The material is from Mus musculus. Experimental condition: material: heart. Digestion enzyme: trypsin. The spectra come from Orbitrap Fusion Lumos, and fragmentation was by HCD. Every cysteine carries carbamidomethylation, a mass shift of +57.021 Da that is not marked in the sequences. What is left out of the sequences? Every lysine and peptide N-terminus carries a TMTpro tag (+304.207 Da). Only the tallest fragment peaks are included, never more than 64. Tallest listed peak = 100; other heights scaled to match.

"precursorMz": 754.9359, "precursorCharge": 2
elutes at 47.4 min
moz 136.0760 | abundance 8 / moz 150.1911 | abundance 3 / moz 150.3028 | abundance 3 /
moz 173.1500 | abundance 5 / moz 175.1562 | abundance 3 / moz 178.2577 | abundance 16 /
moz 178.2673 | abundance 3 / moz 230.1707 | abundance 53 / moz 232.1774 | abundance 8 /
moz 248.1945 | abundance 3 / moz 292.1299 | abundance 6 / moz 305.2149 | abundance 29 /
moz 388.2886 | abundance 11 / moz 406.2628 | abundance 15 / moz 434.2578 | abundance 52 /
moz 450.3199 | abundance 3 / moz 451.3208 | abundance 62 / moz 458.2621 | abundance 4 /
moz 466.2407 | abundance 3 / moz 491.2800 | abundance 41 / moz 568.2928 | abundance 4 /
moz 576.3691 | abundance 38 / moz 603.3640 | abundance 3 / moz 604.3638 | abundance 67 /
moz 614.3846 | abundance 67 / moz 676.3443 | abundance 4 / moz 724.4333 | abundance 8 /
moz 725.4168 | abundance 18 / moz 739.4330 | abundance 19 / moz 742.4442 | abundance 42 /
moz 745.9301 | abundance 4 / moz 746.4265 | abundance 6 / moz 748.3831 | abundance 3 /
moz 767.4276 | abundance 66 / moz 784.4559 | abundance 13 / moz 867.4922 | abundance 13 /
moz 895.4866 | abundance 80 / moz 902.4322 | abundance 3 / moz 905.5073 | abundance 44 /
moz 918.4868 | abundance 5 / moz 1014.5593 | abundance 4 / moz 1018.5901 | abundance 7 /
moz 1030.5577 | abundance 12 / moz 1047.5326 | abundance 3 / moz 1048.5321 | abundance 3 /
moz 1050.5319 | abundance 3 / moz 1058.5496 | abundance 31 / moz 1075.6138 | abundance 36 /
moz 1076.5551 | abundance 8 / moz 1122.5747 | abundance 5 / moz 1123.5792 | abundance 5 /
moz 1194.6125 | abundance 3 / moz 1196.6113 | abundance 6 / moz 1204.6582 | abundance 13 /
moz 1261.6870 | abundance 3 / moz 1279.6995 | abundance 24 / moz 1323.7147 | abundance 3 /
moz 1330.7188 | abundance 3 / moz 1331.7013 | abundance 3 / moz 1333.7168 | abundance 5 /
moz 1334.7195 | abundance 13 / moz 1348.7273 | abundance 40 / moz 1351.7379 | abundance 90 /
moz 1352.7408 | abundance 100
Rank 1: EGLYQYK
Match confidence: 99%
Monoisotopic mass: 1507.8532 Da; Precursor mass error: +2.7 ppm; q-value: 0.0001; Source protein: Eukaryotic translation initiation factor 3 subunit A (Eif3a, P23116); Residues: 69-75; Protein's organism: Mus musculus
Identified fragments: 136.08 Imm-Y; 292.13 int(YQ); 305.21 whole tag; 406.26 a1; 434.26 b1; 451.32 y1; 491.28 b2; 576.37 a3; 604.36 b3; 614.38 y2; 724.43 y3-H2O; 725.42 y3-NH3; 739.43 a4; 742.44 y3; 745.93 precursor-H2O^2; 746.43 precursor-NH3^2; 767.43 b4; 867.49 a5; 895.49 b5; 905.51 y4; 1018.59 y5; 1030.56 a6; 1058.55 b6; 1075.61 y6